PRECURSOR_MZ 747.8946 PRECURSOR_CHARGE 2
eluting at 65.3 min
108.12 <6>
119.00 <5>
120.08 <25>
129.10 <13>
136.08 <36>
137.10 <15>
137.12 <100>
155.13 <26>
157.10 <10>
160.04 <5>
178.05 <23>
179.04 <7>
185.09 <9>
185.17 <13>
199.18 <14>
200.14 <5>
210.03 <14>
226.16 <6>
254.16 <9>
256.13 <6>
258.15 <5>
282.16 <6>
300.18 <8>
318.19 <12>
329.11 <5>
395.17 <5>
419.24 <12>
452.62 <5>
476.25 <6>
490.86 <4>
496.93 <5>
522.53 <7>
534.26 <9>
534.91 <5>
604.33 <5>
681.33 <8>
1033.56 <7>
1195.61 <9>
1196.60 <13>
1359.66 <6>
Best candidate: K(+8)YSSLNLFDTYK(+8) [almost certain]
Mods: a heavy SILAC label on K1 and a heavy SILAC label on K12 | Chemical formula: C57[13C]12H103N11[15N]4O21 | Calculated mass: 1493.7737 Da | Precursor mass error: +0.6 ppm | Matched intensity: 53% | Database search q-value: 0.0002 | From protein: Protein PRRC2A (PRRC2A, P48634) | Organism: Homo sapiens | Precursor neutral mass: 1493.775 Da | Order not fixed by the main ion series: K1-Y2, S3-L7
Labelled peaks:
108.12 <6> ?
119.00 <5> ?
120.08 <25> Imm-F
129.10 <13> ?
136.08 <36> Imm-Y
137.10 <15> ?
137.12 <100> y1-H2O
155.13 <26> y1
157.10 <10> ?
160.04 <5> ?
178.05 <23> ?
179.04 <7> ?
185.09 <9> ?
185.17 <13> ?
199.18 <14> ?
200.14 <5> ?
210.03 <14> ?
226.16 <6> ?
254.16 <9> ?
256.13 <6> ?
258.15 <5> ?
282.16 <6> ?
300.18 <8> b2
318.19 <12> y2
329.11 <5> ?
395.17 <5> ?
419.24 <12> y3
452.62 <5> ?
476.25 <6> ?
490.86 <4> ?
496.93 <5> ?
522.53 <7> ?
534.26 <9> y4
534.91 <5> ?
604.33 <5> ?
681.33 <8> y5
1033.56 <7> ?
1195.61 <9> y10
1196.60 <13> y10 iso1
1359.66 <6> ?

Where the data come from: The sample was obtained from Homo sapiens. Sample conditions: strain: HEK293; material: cells; extract: streptavidin pulldown; silac mix: light naive cells vs heavy SBP-tagged eIF4A1-expressing cells. Enzyme used for proteolysis: trypsin. Recorded on Q Exactive.